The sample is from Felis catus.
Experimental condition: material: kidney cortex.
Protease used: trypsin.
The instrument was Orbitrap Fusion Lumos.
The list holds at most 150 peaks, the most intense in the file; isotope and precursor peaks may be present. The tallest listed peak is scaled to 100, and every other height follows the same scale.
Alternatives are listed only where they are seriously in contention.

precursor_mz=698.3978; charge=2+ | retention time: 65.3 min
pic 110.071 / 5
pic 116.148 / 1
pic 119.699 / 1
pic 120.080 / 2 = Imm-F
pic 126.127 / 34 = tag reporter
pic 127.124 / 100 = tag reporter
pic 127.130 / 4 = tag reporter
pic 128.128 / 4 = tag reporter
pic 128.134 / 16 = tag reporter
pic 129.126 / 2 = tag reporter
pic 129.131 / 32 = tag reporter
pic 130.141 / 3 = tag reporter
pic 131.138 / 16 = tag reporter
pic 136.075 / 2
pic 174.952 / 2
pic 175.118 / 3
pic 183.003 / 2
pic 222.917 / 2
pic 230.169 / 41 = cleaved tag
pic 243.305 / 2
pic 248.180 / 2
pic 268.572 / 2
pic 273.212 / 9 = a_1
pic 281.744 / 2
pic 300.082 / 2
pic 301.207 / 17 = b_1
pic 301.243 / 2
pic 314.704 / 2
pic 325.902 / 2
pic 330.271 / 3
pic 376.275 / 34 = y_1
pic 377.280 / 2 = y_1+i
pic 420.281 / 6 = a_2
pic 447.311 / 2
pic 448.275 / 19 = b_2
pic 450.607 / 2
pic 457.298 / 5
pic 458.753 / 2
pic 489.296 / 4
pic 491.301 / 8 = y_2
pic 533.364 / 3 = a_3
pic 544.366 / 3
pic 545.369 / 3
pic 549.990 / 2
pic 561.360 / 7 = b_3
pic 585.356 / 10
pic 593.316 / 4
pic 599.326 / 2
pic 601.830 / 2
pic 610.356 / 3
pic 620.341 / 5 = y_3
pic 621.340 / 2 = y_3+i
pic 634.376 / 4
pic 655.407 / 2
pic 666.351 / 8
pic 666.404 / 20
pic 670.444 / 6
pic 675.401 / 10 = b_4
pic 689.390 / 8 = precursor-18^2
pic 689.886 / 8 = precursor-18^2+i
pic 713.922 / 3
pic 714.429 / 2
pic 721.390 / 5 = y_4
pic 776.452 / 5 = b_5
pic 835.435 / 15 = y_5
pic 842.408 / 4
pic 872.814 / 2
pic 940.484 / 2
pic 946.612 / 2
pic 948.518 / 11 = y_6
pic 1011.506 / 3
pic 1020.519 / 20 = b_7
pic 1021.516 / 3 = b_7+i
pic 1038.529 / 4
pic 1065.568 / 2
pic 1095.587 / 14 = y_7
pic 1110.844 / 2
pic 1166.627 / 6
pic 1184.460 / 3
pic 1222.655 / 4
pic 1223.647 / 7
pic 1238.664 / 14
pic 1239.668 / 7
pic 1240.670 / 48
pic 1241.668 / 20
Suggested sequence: (tmt)-AFLNTEDK(tmt)
Confidence: 0.99
Modifications: a TMT 6/10/11-plex tag on the N-terminus and a TMT 6/10/11-plex tag on K8 | Molecular formula: C57[13C]8H104N12[15N]2O19 | Calculated monoisotopic mass: 1394.7811 Da | Precursor mass error: -0.1 ppm | Organism: Felis catus | Measured neutral mass: 1394.781 Da | Cleavage: one end was not made by the enzyme